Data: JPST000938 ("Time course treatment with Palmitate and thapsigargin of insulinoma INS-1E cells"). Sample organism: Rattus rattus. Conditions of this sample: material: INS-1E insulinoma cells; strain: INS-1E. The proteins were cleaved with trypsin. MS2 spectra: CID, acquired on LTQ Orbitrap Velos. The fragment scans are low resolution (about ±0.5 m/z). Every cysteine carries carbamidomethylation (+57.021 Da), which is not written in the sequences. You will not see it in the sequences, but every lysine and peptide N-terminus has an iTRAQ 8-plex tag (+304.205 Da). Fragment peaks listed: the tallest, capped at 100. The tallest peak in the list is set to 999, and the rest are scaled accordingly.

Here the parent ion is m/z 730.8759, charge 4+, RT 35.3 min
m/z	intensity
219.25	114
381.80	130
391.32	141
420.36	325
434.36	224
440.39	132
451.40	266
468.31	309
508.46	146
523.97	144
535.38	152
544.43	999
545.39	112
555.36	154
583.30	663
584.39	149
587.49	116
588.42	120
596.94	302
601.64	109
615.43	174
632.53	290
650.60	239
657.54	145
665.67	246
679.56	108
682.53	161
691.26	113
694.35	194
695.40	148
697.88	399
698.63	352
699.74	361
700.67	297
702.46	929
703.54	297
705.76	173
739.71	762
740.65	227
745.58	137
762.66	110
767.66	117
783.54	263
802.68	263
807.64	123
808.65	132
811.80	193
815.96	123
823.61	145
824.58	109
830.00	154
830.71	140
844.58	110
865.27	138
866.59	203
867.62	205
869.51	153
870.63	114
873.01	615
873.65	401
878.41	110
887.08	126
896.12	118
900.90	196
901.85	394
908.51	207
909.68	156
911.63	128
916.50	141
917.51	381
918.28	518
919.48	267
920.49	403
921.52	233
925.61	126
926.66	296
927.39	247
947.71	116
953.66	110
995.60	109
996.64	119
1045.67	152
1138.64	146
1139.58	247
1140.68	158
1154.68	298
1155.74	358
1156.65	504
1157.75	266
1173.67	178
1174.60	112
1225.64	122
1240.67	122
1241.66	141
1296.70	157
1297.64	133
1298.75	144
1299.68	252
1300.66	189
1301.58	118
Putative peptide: ETARPGFEAVDGSPDTYKSER (confidence 99%)
Modifications: only the fixed ones
Source protein: Golgi brefeldin A resistant guanine nucleotide exchange factor 1 (Gbf1, F1M8X9)
Observed mass: 2919.474 Da
Order not fixed by the main ion series: A3-R4, P5-G6, F7-E8, V10-D11, G12-S13, P14-D15, T16-Y17, S19-R21
Labelled peaks: 391.32 = y3 +SER, 823.61 = y4 +K, 544.43 = y6^2+ +TY, 1299.68 = y8 +PD, 865.27 = y13^2+, 434.36 = b1 +E, 535.38 = b2 +T, 381.80 = b4^2+ +AR, 916.50 = b6 +PG, 596.94 = b8^2+ +FE, 632.53 = b9^2+ +A, 739.71 = b11^2+ +VD, 917.51 = b15^2+, 1045.67 = b7-H2O, 1300.66 = y8 iso1